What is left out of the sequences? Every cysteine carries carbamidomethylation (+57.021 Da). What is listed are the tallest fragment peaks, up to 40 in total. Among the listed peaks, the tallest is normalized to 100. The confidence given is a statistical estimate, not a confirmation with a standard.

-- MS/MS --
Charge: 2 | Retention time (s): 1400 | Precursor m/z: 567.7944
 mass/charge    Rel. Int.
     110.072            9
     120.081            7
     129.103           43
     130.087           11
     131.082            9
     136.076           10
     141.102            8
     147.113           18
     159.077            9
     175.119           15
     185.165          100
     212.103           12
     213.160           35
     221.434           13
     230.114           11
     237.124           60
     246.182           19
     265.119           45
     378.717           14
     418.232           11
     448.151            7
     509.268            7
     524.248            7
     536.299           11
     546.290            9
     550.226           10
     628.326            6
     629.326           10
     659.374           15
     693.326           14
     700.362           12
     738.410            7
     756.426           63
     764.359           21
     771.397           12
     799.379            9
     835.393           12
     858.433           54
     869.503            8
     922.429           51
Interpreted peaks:
y1+ +K: 147.113
y2+ +V: 246.182
y4+ +GD: 418.232
y5+ +Q: 546.290
y6+ +M(ox): 693.326
y7+ +A: 764.359
y8+ +A: 835.393
y9+ +S: 922.429
b2+ +VL: 213.160
y1-H2O+: 129.103
y1-NH3+: 130.087
y6-CH4SO+: 629.326
y7-CH4SO+: 700.362
y8-CH4SO+: 771.397
y9-CH4SO+: 858.433
a2+: 185.165
int SAA-H2O: 212.103
int SAA: 230.114
int M(ox)QGD: 448.151
Call: VLSAAM(ox)QGDVK
Match probability: 99%
Molecular formula: C47H83N13O17S; Precursor mass error: -0.7 ppm; Matched intensity: 57%; Backbone bonds with an ion: 8 of 10; Order not shown by the fragments: V1-L2, G8-D9

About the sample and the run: Taxonomy: Homo sapiens. Sample details: material: liver tissue; method: LC-MS/MS, Q Exactive HF. Dissociation method: HCD.